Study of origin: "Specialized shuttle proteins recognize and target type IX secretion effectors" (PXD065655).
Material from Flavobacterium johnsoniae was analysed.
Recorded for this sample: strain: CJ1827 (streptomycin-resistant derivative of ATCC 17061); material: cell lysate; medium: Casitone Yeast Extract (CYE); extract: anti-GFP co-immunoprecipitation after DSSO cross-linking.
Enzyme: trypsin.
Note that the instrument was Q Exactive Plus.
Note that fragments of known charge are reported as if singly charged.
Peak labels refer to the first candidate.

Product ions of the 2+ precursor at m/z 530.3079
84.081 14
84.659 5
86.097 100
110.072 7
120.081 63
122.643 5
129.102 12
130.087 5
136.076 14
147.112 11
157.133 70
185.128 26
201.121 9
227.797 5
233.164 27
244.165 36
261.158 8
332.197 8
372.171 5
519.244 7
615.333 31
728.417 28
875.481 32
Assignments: Imm-L/I (86.097); a2 (157.133); Imm-F (120.081); y2 (244.165); y7 (875.481); y5 (615.333); y6 (728.417); internal LF-CO (233.164); b2 (185.128); Imm-K-NH3 (84.081); y1-H2O (129.102); y1 (147.112); internal LF (261.158); b3 (332.197); internal FIEE (519.244); y1-NH3 (130.087)
Peptide matches:
#1 ALFIEELPK (0.99)
PTMs: none | Elemental formula: C51H82N10O14 | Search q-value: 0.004 | Specificity: one end was not made by the enzyme